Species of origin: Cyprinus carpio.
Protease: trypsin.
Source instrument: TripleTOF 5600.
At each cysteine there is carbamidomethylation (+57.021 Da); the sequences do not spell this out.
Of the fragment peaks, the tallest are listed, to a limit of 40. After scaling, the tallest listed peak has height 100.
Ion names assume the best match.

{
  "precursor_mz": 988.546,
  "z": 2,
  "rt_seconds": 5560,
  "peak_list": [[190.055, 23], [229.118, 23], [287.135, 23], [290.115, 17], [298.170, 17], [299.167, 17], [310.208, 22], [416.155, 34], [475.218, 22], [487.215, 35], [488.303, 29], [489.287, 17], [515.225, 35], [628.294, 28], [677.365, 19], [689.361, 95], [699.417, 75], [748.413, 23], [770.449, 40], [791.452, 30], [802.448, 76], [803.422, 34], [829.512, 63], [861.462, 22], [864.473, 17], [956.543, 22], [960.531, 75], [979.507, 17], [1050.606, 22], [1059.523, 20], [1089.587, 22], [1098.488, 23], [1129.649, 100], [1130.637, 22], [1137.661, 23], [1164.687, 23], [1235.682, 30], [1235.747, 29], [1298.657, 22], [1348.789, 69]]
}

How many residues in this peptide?
17 residues.

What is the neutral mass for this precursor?
Taking the proton mass 1.00728 off the m/z and then multiplying by 2 gives 1975.077 Da.

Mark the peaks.
488.303 y(4), 1050.606 y(9), 1235.682 y(11), 1348.789 y(12), 829.512 y(15)(2+), 190.055 b(1), 416.155 b(3), 515.225 b(4), 628.294 b(5), 956.543 parent-CH4SO(2+)

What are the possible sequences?
1) (ac)-M(ox)EPVILANSKFSIDLLK (prob. 99%)

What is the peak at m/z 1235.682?
Peak m/z 1235.682 -> y(11): the last 11 residues (ANSKFSIDLLK), charge 1+.

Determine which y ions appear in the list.
y4, y9, y11, y12 and y15.